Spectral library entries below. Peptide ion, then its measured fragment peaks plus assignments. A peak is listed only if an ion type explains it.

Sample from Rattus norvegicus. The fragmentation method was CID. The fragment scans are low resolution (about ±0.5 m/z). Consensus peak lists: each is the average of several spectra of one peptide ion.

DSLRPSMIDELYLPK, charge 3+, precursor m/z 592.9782
244.2 19 (y2)
357.3 26 (y3)
358.3 4 (y3 isotope)
394.3 7 (b7++)
439.3 10 (y7++)
441.9 7 (b8-H2O++)
450.9 58 (b8++)
472.3 10 (b4)
496.0 12 (y8++)
508.4 17 (b9++)
520.3 38 (y4)
521.4 7 (y4 isotope)
563.8 5 (b10-H2O++)
573.0 37 (b10++)
615.4 6 (y5-H2O)
620.5 12 (b11-H2O++)
629.5 60 (b11++)
633.4 18 (y5)
634.5 5 (y5 isotope)
653.5 9 (y11++)
702.0 14 (b12-H2O++)
711.1 74 (b12++)
731.6 11 (y12++)
744.5 5 (y6-H2O)
758.6 16 (b13-H2O++)
762.4 14 (y6)
763.5 4 (y6 isotope)
767.6 100 (b13++)
877.4 41 (y7)
878.5 13 (y7 isotope)
900.4 14 (b8)
901.5 5 (b8 isotope)
990.5 4 (y8)
1015.5 3 (b9)
1144.5 4 (b10)
Estimated confidence: 99%

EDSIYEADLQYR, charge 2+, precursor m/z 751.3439
314.2 6 (b3-H2O)
338.3 27 (y2)
466.3 32 (y3)
579.4 27 (y4)
590.2 18 (b5-H2O)
608.3 10 (b5)
694.4 51 (y5)
695.5 14 (y5 isotope)
737.2 15 (b6)
765.4 19 (y6)
766.5 7 (y6 isotope)
808.3 8 (b7)
894.5 65 (y7)
895.5 27 (y7 isotope)
905.3 8 (b8-H2O)
923.4 10 (b8)
1057.4 100 (y8)
1058.6 36 (y8 isotope)
1257.6 6 (y10)
Estimated confidence: 99%

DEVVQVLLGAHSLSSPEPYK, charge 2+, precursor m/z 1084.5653
344.2 5 (b3)
407.3 18 (y3)
633.4 16 (y5)
670.3 8 (b6)
720.4 16 (y6)
721.4 5 (y6 isotope)
766.4 6 (b7-NH3)
783.4 10 (b7)
807.4 14 (y7)
808.5 5 (y7 isotope)
920.6 8 (y8)
921.6 5 (y8 isotope)
953.5 8 (b9)
1007.5 28 (y9)
1008.6 12 (y9 isotope)
1024.5 13 (b10)
1027.0 15 (y19++)
1126.6 8 (y10-H2O)
1133.7 5 (a11)
1144.6 44 (y10)
1145.6 18 (y10 isotope)
1161.5 11 (b11)
1162.7 6 (b11 isotope)
1215.6 22 (y11)
1216.6 12 (y11 isotope)
1254.7 8 (y12-H2O)
1272.6 100 (y12)
1273.7 51 (y12 isotope)
1343.7 11 (b13-H2O)
1385.7 35 (y13)
1386.8 21 (y13 isotope)
1430.8 8 (b14-H2O)
1448.8 11 (b14)
1449.8 5 (b14 isotope)
1498.8 42 (y14)
1499.8 31 (y14 isotope)
1535.7 6 (b15)
1597.9 12 (y15)
1598.9 8 (y15 isotope)
1708.8 6 (y16-NH3)
1725.9 6 (y16)
1761.8 19 (b17)
1762.7 16 (b17 isotope)
Estimated confidence: 99%

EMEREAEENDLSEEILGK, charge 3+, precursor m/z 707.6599
204.2 7 (y2)
317.2 15 (y3)
430.3 9 (y4)
559.4 19 (y5 or y10++)
608.5 21 (b10-H2O++)
617.3 35 (b10++)
623.8 5 (y11++)
657.2 6 (b5-H2O)
664.9 21 (b11-H2O++ or y17+++)
673.9 47 (b11++)
688.4 30 (y6)
689.4 13 (y6 isotope)
728.3 16 (b6-H2O)
746.3 6 (b6)
757.4 4 (y7-H2O)
772.9 5 (b13-H2O++)
775.4 77 (y7)
776.4 15 (y7 isotope)
782.0 6 (b13++)
846.5 15 (b14++)
857.3 17 (b7-H2O)
875.4 7 (b7)
888.5 22 (y8)
889.4 7 (y8 isotope)
893.9 25 (b15-H2O++)
903.0 34 (b15++)
930.9 6 (y16++)
959.3 100 (b16++)
978.9 4 (b17-H2O++)
986.3 12 (b8-H2O)
987.7 10 (y17-H2O++ or b17++)
1003.4 9 (y9)
1004.4 6 (b8)
1215.4 13 (b10-H2O)
1233.5 4 (b10)
Estimated confidence: 99%